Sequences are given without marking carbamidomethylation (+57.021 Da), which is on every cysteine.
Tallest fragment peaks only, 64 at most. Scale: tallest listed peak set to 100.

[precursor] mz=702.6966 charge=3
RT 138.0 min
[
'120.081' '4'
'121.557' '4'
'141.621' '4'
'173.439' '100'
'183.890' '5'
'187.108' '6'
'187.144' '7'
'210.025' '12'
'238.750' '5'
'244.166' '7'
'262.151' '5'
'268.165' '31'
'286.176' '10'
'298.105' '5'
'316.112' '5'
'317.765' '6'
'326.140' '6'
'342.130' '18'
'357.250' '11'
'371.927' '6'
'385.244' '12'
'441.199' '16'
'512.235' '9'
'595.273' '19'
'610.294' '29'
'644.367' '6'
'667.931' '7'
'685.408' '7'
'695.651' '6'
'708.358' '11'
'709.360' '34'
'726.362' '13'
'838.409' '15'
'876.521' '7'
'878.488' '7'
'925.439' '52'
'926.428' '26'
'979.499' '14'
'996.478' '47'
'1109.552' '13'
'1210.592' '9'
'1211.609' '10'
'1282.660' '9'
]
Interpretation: VSVVPDEVATIASEVNSFSR - 0.99
Chemical formula: C91H148N24O33
Calculated mass: 2105.0641 Da
Precursor mass error: +1.9 ppm
Bonds covered: 12 of 19
From protein: FAD synthase (Flad1, Q8R123)
Location: 54-73
Organism: Mus musculus
Neutral mass: 2105.068 Da
Fragment assignments: 120.081 = imm. F; 187.108 = b2; 262.151 = y2; 268.165 = b3-H2O; 286.176 = b3; 342.130 = int PDE; 357.250 = a4; 385.244 = b4; 441.199 = int VPDE; 512.235 = int PDEVA; 610.294 = y5; 708.358 = b7-H2O; 709.360 = y6; 726.362 = b7; 838.409 = y7; 925.439 = y8; 979.499 = b10-H2O; 996.478 = y9; 1109.552 = y10; 1210.592 = y11

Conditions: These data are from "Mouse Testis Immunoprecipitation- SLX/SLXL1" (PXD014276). Taxonomy: Mus musculus. Conditions of this sample: material: testis lysate; treatment: SLX/SLXL1 antibody immunoprecipitation. Cleavage enzyme: trypsin. Fragmented using HCD.